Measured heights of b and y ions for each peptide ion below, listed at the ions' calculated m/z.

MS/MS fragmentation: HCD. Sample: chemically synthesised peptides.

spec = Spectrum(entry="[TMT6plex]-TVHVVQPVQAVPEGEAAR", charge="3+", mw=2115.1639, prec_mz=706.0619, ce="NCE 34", peaks={175.1190: (0.06, "y1"), 284.1762: (0.56, "b3++"), 317.1932: (0.03, "y3"), 331.2179: (0.02, "b1"), 333.7104: (0.48, "b4++"), 365.1799: (0.08, "y7++"), 383.2447: (0.22, "b5++"), 430.2863: (0.11, "b2"), 447.2740: (0.64, "b6++"), 495.8003: (0.10, "b7++"), 503.2572: (0.13, "y5"), 545.3345: (0.09, "b8++"), 567.3452: (0.45, "b3"), 609.3638: (0.16, "b9++"), 632.2998: (0.03, "y6"), 644.8824: (0.14, "b10++"), 666.4136: (0.33, "b4"), 729.3526: (1.00, "y7"), 765.4821: (0.32, "b5"), 828.4210: (0.16, "y8"), 893.5406: (0.37, "b6"), 899.4581: (0.26, "y9"), 1027.5167: (0.31, "y10"), 1126.5851: (0.07, "y11"), 1223.6378: (0.40, "y12"), 1351.6964: (0.02, "y13")})

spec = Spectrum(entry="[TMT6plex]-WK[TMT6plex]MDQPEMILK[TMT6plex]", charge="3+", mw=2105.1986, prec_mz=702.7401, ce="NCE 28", peaks={376.2757: (0.19, "y1"), 387.2574: (0.04, "b2++"), 416.2495: (0.03, "b1"), 452.7776: (0.04, "b3++"), 480.2935: (0.02, "y6++"), 489.3598: (0.24, "y2"), 510.2910: (1.00, "b4++"), 574.3204: (0.25, "b5++"), 602.4438: (0.12, "y3"), 622.8467: (0.04, "b6++"), 687.3680: (0.26, "b7++"), 733.4844: (0.14, "y4"), 752.8882: (0.18, "b8++"), 773.5074: (0.02, "b2"), 809.4303: (0.09, "b9++"), 845.9854: (0.04, "y10++"), 865.9724: (0.03, "b10++"), 904.5479: (0.01, "b3"), 959.5797: (0.20, "y6"), 1019.5748: (0.09, "b4"), 1087.6383: (0.13, "y7"), 1147.6334: (0.07, "b5"), 1202.6653: (0.02, "y8"), 1333.7057: (0.01, "y9"), 1373.7288: (0.02, "b7"), 1504.7693: (0.01, "b8")})

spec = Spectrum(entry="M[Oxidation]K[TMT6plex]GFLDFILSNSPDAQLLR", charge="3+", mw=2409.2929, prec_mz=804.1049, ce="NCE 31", peaks={175.1190: (0.13, "y1"), 253.1539: (0.03, "b2++"), 281.6646: (0.02, "b3++"), 288.2030: (0.07, "y2"), 355.1989: (0.06, "b4++"), 401.2871: (0.05, "y3"), 406.7349: (0.13, "y7++"), 411.7409: (0.09, "b5++"), 450.2509: (0.04, "y8++"), 469.2544: (0.37, "b6++"), 505.3006: (0.07, "b2"), 542.7886: (0.77, "b7++"), 562.3220: (0.05, "b3"), 599.3306: (0.44, "b8++"), 600.3828: (0.27, "y5"), 655.8726: (0.14, "b9++"), 699.3887: (0.07, "b10++"), 709.3904: (0.12, "b4"), 715.4097: (0.05, "y6"), 799.9261: (0.09, "b12++"), 812.4625: (0.96, "y7"), 822.4745: (0.12, "b5"), 899.4945: (0.50, "y8"), 937.5015: (0.19, "b6"), 1013.5374: (0.52, "y9"), 1084.5698: (0.34, "b7"), 1100.5695: (1.00, "y10"), 1197.6539: (0.31, "b8"), 1213.6536: (0.65, "y11"), 1310.7380: (0.12, "b9"), 1326.7375: (0.10, "y12"), 1473.8060: (0.03, "y13")})

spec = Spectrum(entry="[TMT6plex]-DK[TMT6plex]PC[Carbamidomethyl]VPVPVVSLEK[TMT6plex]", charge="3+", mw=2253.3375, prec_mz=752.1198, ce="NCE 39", peaks={345.1971: (0.12, "b1"), 351.7312: (0.11, "b2++"), 376.2757: (0.31, "y1"), 480.2729: (0.55, "b4++"), 500.8156: (0.06, "y7++"), 505.3183: (0.26, "y2"), 529.8071: (1.00, "b5++"), 578.3334: (0.37, "b6++"), 618.4024: (0.21, "y3"), 627.8677: (0.70, "b7++"), 676.3940: (0.03, "b8++"), 702.4550: (0.12, "b2"), 705.4344: (0.59, "y4"), 725.9282: (0.08, "b9++"), 804.5028: (0.38, "y5"), 818.9785: (0.03, "b11++"), 903.5712: (0.06, "y6"), 955.5811: (0.02, "y13++"), 959.5385: (0.05, "b4"), 1000.6240: (0.61, "y7"), 1058.6069: (0.19, "b5"), 1099.6924: (0.02, "y8"), 1155.6597: (0.03, "b6"), 1196.7452: (0.09, "y9"), 1254.7280: (0.09, "b7")})

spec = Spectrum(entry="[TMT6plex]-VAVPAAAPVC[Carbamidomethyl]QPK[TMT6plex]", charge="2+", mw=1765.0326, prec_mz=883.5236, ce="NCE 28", peaks={329.2386: (0.17, "b1"), 376.2757: (0.03, "y1"), 400.2757: (0.44, "b2"), 473.3285: (0.35, "y2"), 479.2731: (0.02, "y6++"), 499.3441: (1.00, "b3"), 601.3871: (0.04, "y3"), 634.3552: (0.07, "y10++"), 667.4340: (0.05, "b5"), 683.8893: (0.01, "y11++"), 738.4711: (0.09, "b6"), 761.4177: (0.07, "y4"), 809.5082: (0.16, "b7"), 957.5389: (0.22, "y6"), 1005.6295: (0.02, "b9"), 1028.5760: (0.06, "y7"), 1099.6132: (0.03, "y8"), 1165.6600: (0.01, "b10"), 1170.6503: (0.01, "y9"), 1267.7030: (0.37, "y10"), 1293.7186: (0.03, "b11"), 1366.7714: (0.02, "y11"), 1437.8086: (0.03, "y12")})

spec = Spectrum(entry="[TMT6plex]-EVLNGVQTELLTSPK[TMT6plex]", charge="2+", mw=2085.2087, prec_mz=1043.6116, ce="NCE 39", peaks={359.2128: (0.53, "b1"), 376.2757: (0.25, "y1"), 458.2812: (0.49, "b2"), 473.3285: (1.00, "y2"), 560.3605: (0.34, "y3"), 571.3653: (0.27, "b3"), 661.4082: (0.26, "y4"), 685.4082: (0.27, "b4"), 742.4297: (0.33, "b5"), 774.4922: (0.15, "y5"), 841.4981: (0.29, "b6"), 887.5764: (0.11, "y6"), 969.5566: (0.14, "b7"), 1016.6190: (0.05, "y7"), 1070.6044: (0.07, "b8"), 1117.6666: (0.06, "y8"), 1199.6470: (0.15, "b9"), 1245.7252: (0.04, "y9"), 1312.7310: (0.11, "b10"), 1401.8151: (0.02, "y11"), 1425.8151: (0.07, "b11")})

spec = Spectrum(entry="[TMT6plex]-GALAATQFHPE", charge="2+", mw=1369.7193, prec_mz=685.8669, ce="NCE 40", peaks={148.0604: (0.04, "y1"), 245.1132: (1.00, "y2"), 287.1917: (0.08, "b1"), 358.2288: (0.27, "b2"), 382.1721: (0.11, "y3"), 471.3128: (0.54, "b3"), 542.3500: (0.90, "b4"), 563.8140: (0.01, "b9++"), 613.3871: (0.89, "b5"), 714.4348: (0.60, "b6"), 842.4933: (0.94, "b7"), 989.5618: (0.31, "b8")})

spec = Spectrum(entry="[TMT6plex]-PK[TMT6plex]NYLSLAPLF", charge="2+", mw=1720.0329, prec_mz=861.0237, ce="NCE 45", peaks={166.0863: (0.06, "y1"), 279.1703: (0.21, "y2"), 376.2231: (0.08, "y3"), 537.8392: (0.79, "b5++"), 581.3552: (1.00, "b6++"), 637.8973: (0.11, "b7++"), 673.4158: (0.03, "b8++"), 684.4809: (0.11, "b2"), 778.4843: (0.03, "b10++"), 798.5238: (0.31, "b3"), 961.5871: (0.24, "b4"), 1074.6711: (0.18, "b5"), 1161.7032: (0.18, "b6"), 1274.7872: (0.03, "b7")})

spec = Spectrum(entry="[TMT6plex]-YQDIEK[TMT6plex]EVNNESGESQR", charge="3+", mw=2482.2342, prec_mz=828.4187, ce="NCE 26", peaks={175.1190: (0.27, "y1"), 390.2096: (0.33, "y3"), 393.2336: (0.20, "b1"), 521.2921: (0.07, "b2"), 618.3555: (0.20, "b6++"), 636.3190: (0.73, "b3"), 663.3057: (0.27, "y6"), 682.8768: (0.47, "b7++"), 732.4109: (0.40, "b8++"), 789.4324: (0.20, "b9++"), 792.3483: (0.07, "y7"), 803.4052: (0.40, "y12++"), 846.4539: (0.20, "b10++"), 867.9265: (0.07, "y13++"), 878.4457: (0.20, "b5"), 906.3912: (0.07, "y8"), 910.9752: (0.47, "b11++"), 924.4684: (1.00, "y14++"), 954.4912: (0.13, "b12++"), 981.9819: (0.13, "y15++"), 1020.4341: (0.13, "y9"), 1046.0112: (0.13, "y16++"), 1047.5232: (0.40, "b14++"), 1091.0392: (0.07, "b15++"), 1119.5026: (0.13, "y10"), 1155.0685: (0.27, "b16++")})

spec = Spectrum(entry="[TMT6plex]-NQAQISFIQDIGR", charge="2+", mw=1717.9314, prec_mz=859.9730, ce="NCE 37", peaks={175.1190: (0.26, "y1"), 232.1404: (0.11, "y2"), 344.2131: (0.33, "b1"), 345.2245: (1.00, "y3"), 460.2514: (0.08, "y4"), 472.2717: (0.31, "b2"), 543.3088: (0.25, "b3"), 588.3100: (0.06, "y5"), 671.3674: (0.40, "b4"), 701.3940: (0.05, "y6"), 784.4515: (0.17, "b5"), 848.4625: (0.05, "y7"), 871.4835: (0.15, "b6"), 935.4945: (0.13, "y8"), 1018.5519: (0.10, "b7"), 1048.5786: (0.08, "y9"), 1131.6360: (0.06, "b8"), 1176.6372: (0.06, "y10"), 1247.6743: (0.09, "y11"), 1259.6946: (0.02, "b9"), 1374.7214: (0.07, "b10"), 1375.7328: (0.10, "y12"), 1544.8270: (0.03, "b12")})

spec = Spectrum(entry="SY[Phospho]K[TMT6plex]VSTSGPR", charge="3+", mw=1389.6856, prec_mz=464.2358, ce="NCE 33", peaks={175.1190: (0.04, "y1"), 272.1717: (0.02, "y2"), 329.1932: (0.08, "y3"), 331.0690: (0.32, "b2"), 344.6671: (1.00, "b3++"), 394.2013: (0.10, "b4++"), 416.2252: (0.22, "y4"), 437.7173: (0.06, "b5++"), 517.2729: (0.41, "y5"), 530.8193: (0.30, "y8++"), 560.2679: (0.02, "b8++"), 604.3049: (0.79, "y6"), 652.3341: (0.03, "y9++"), 688.3268: (0.31, "b3"), 703.3734: (0.11, "y7"), 787.3953: (0.03, "b4")})